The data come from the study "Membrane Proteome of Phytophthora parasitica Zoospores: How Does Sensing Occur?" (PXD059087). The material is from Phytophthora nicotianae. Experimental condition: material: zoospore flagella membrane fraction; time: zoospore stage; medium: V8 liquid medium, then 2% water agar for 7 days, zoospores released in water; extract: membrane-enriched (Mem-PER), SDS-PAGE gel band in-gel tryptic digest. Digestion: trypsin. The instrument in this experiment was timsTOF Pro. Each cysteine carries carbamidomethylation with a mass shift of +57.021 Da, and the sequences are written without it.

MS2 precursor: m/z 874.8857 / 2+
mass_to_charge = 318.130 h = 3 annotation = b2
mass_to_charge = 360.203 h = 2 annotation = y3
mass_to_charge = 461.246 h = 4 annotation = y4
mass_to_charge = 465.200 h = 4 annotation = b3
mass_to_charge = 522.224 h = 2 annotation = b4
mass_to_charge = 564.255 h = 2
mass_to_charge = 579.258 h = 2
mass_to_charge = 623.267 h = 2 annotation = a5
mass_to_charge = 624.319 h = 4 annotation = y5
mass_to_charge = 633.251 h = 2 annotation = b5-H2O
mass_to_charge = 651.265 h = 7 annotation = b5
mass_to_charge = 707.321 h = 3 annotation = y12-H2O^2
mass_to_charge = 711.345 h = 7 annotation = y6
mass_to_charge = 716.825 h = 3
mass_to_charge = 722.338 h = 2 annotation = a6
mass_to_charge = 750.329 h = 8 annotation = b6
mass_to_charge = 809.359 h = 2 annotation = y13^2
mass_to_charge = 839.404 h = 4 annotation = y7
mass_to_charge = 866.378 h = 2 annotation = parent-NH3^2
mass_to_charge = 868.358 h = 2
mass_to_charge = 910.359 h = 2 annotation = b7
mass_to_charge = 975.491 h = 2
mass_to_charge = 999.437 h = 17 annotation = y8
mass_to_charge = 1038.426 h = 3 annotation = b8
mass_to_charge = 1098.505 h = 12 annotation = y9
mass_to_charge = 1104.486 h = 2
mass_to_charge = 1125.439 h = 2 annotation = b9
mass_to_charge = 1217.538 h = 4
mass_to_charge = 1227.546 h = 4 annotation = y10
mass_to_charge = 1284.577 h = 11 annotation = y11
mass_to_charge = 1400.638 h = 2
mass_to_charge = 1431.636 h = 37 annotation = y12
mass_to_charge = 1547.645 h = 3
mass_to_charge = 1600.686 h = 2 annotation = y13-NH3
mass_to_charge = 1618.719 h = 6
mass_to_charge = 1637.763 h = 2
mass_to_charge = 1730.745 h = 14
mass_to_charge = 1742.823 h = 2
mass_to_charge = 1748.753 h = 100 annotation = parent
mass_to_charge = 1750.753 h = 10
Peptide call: MWFGEVCQSYTQGR (prob. 99%)
Elemental formula: C76H109N21O23S2
Error: +7.0 ppm
Matched intensity: 82%
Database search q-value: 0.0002
Order not fixed by the main ion series: Q12-R14